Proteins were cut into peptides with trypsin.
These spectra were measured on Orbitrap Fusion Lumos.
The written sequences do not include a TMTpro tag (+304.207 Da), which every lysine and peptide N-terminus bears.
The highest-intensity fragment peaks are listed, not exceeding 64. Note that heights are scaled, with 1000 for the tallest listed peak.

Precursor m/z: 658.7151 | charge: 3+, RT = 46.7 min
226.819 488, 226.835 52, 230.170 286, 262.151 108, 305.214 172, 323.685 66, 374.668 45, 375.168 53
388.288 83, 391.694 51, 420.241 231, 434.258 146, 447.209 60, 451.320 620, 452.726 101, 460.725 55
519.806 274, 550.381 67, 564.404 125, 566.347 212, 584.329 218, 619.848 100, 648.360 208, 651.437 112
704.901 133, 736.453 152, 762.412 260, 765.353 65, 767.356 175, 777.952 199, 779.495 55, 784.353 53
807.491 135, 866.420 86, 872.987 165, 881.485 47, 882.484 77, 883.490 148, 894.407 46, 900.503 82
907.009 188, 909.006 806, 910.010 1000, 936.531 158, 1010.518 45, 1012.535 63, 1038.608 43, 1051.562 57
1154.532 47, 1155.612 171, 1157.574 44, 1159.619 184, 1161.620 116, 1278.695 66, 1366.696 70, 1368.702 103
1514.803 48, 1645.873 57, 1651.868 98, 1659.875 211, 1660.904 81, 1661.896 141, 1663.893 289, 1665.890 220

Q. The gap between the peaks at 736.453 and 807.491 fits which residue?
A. Measured gap 71.038 versus residue mass 71.037: a match to alanine (A).

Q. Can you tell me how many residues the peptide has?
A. 10 residues.

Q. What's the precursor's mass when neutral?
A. 1973.123 Da, from (m/z − 1.00728) × 3.

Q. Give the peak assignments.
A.
ion	m/z
y1	451.320
y2	566.347
y4	736.453
y5	807.491
y6	936.531
y7	1051.562
y9^2+	777.952
b1	420.241
b4	1038.608
b4^2+	519.806
b5^2+	584.329
b6^2+	619.848
b7^2+	648.360
b8^2+	704.901
b9^2+	762.412
cleaved tag	305.214

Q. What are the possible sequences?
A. {"DAKDQ[Deamidated]AGIDK": 0.99}

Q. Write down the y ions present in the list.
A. y1, y2, y4, y5, y6, y7 and y9.